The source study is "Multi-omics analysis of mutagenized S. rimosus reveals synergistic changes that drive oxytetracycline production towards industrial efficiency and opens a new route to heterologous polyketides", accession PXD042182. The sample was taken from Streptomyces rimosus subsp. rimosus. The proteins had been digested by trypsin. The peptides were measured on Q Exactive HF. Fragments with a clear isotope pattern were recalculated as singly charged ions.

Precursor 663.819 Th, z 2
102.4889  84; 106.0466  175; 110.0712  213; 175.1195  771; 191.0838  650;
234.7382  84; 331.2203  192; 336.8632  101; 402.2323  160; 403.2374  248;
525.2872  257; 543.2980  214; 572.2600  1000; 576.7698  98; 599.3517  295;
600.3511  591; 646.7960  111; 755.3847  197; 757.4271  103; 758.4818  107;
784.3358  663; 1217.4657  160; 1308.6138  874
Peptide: RYHDPDPDRR
How sure: very likely, 90%
Modifications: none; Share of listed intensity explained: 49%; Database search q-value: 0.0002; Organism: Streptomyces rimosus
Peaks accounted for: {"175.1195": "y1", "331.2203": "y2", "543.2980": "y4", "755.3847": "y6", "572.2600": "b4", "784.3358": "b6", "576.7698": "b9++", "525.2872": "y4-H2O", "110.0712": "immonium H"}